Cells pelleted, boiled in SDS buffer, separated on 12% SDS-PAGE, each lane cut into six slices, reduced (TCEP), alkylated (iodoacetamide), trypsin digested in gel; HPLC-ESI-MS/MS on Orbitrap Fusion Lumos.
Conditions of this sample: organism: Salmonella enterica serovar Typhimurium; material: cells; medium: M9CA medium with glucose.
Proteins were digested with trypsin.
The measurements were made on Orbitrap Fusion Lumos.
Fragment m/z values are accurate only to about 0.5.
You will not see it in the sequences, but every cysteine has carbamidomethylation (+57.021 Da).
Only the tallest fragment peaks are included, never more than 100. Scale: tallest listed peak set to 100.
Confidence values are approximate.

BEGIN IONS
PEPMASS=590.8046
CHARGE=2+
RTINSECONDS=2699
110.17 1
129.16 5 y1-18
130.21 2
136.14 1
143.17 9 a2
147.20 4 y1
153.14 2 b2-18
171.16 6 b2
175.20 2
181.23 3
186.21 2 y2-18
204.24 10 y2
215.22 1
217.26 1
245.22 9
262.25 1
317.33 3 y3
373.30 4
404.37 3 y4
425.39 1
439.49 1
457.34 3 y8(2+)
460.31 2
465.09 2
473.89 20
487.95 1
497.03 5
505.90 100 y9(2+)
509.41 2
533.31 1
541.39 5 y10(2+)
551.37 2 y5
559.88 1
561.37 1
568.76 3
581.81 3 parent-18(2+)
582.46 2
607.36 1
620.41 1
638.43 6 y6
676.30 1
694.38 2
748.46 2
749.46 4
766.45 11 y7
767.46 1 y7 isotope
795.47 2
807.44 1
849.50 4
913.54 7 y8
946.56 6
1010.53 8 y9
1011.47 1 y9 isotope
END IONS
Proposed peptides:
1) VAPM(+15.99)QSFSLGK (99%)
Chemical formula: C52H85N13O16S; Calculated mass: 1179.5958 Da; Error: -1.0 ppm; Explained intensity: 68%; Bonds covered: 10 of 10; Neutral mass: 1179.595 Da